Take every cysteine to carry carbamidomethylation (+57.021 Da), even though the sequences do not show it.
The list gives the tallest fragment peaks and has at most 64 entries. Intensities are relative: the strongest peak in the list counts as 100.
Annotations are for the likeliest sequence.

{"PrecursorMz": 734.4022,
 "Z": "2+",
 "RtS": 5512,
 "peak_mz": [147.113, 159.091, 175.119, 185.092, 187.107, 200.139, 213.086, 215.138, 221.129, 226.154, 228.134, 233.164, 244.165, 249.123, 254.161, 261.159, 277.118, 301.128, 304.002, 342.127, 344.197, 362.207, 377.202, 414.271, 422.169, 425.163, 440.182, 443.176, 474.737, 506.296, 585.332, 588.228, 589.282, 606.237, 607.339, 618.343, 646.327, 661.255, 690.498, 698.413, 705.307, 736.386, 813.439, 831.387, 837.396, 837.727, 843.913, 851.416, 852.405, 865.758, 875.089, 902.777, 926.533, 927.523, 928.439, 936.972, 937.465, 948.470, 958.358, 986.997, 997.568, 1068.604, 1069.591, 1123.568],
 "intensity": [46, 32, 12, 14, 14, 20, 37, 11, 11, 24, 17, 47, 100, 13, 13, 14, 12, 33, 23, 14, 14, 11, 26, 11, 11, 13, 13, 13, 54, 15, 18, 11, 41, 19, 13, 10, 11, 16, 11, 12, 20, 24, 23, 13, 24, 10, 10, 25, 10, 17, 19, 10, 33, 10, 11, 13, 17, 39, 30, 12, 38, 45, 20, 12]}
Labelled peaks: 147.113 y1; 1068.604 y11; 997.568 y10; 301.128 b3; 926.533 y9; 159.091 immonium W; 813.439 y8; 585.332 y6; 698.413 y7; 414.271 y4
Candidates:
#1 GGWVAALDLGNGPIK (highly likely, 95%)
Elemental formula: C67H106N18O19
Matched intensity: 22%
Bond coverage: 9 of 14
Protein's organism: Bos taurus
Residues the ladder does not order: G1-W3, G10-N11, G12-I14

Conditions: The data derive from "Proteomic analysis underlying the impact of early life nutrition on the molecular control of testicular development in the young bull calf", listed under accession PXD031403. In terms of species, the sample is from Bos taurus. Recorded for this sample: material: testes parenchyma. The protease used was trypsin. Precursors were fragmented using HCD; instrument: Q Exactive.